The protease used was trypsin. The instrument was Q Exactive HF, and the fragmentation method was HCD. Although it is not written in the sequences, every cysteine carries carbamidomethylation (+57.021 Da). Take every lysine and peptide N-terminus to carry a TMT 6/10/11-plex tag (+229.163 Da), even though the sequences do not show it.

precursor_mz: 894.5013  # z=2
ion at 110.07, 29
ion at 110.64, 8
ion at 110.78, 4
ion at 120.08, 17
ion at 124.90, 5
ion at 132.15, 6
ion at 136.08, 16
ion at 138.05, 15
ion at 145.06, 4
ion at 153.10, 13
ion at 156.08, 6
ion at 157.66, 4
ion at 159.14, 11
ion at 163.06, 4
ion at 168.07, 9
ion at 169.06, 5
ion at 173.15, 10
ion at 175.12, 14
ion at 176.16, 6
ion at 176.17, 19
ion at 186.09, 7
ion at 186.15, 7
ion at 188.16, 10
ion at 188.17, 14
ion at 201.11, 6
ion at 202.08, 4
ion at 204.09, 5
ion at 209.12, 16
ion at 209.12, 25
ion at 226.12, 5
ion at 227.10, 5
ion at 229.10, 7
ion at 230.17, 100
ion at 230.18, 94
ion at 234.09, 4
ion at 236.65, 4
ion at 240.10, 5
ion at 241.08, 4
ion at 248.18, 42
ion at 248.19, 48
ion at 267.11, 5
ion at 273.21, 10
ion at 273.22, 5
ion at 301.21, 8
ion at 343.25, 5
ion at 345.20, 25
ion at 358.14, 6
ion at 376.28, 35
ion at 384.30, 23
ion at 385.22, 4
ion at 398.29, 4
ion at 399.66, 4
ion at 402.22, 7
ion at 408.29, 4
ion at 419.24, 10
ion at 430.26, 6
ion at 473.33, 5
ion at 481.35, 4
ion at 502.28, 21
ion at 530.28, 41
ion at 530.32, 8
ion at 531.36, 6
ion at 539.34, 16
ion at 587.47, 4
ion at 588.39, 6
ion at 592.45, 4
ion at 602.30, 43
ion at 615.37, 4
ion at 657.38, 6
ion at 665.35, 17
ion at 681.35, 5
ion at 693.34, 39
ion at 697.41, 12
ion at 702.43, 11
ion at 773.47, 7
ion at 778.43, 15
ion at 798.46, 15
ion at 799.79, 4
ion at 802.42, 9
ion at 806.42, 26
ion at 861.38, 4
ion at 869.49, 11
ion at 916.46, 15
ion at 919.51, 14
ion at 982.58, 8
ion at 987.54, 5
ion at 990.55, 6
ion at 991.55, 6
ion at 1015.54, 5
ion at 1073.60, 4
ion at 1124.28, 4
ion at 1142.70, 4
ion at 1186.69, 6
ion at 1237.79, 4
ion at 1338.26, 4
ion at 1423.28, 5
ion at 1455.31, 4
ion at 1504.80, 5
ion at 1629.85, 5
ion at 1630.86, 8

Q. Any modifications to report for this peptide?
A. No, none to report.

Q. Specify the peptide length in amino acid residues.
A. Its length is 12 residues.

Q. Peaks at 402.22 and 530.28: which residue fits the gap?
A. Gap 128.06: glutamine (Q), residue mass 128.06.

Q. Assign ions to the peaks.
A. 136.08 = imm(Y), 230.17 = tag ion, 345.20 = b1, 376.28 = y1, 402.22 = b2, 502.28 = a3, 530.28 = b3, 539.34 = y2, 665.35 = a4, 693.34 = b4, 697.41 = y4, 778.43 = a5, 798.46 = y5, 806.42 = b5, 869.49 = y6, 919.51 = b6, 982.58 = y7, 990.55 = b7, 991.55 = b7 iso1

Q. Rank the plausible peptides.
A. DGQYILATGTYK
Confidence: very strong, 99%
Next best: none close

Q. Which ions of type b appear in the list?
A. b1, b2, b3, b4, b5, b6 and b7.

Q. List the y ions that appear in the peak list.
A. y1, y2, y4, y5, y6 and y7.